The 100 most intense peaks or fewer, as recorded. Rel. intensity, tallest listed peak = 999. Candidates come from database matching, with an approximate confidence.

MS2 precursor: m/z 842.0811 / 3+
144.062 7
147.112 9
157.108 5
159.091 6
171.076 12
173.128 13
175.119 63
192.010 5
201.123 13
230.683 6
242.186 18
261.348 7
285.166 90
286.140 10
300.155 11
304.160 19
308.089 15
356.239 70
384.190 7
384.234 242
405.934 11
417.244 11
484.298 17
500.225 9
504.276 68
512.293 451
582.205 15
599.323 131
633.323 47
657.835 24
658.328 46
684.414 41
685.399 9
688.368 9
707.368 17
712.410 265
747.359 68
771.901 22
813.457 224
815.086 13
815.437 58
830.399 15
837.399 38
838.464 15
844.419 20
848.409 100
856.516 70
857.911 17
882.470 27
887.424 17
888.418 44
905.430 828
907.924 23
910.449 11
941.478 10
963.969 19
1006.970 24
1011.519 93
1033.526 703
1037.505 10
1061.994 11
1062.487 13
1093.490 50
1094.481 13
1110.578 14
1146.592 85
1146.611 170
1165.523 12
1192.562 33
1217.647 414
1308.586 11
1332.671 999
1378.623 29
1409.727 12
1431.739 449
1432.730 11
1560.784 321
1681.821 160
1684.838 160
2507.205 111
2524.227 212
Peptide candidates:
1. RQVQSLTC[Trioxidation]EVDALKGTNESLER [90%]
Mods: trioxidation on C8
Monoisotopic mass: 2523.2235 Da
Bonds covered: 20 of 21
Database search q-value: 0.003
Protein's organism: Homo sapiens
Neutral mass: 2523.221 Da
Order not shown by the fragments: R1-Q2
Peak labels: y1 (175.119); y2 (304.160); y3 (417.244); y4 (504.276); y5 (633.323); y6 (747.359); y7 (848.409); y8 (905.430); y9 (1033.526); y10 (1146.611); y11 (1217.647); y12 (1332.671); y13 (1431.739); y14 (1560.784); y18++ (1006.970); b2 (285.166); b3 (384.234); b4 (512.293); b5 (599.323); b6 (712.410); b7 (813.457); b9 (1093.490); b10 (1192.562); b12 (1378.623); y1-H2O (157.108); y7-H2O (830.399); y8-H2O (887.424); y12-H2O++ (657.835); y12-NH3++ (658.328); y13-H2O++ (707.368); y19-H2O++ (1061.994); a3 (356.239); a4 (484.298); a6 (684.414); precursor (2524.227); int(SL-CO) (173.128); int(SL) (201.123); int(LK) (242.186); int(VDA) (286.140); int(DAL) (300.155); y19-H2O++ M+1 (1062.487); y13 M+1 (1432.730)

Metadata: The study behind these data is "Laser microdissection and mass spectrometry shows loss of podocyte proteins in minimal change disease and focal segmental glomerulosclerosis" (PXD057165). This sample is of Homo sapiens origin. Sample conditions: material: kidney glomeruli (laser-microdissected, FFPE biopsy); clinical group: primary focal segmental glomerulosclerosis. Cleavage enzyme: trypsin. MS used: Q Exactive.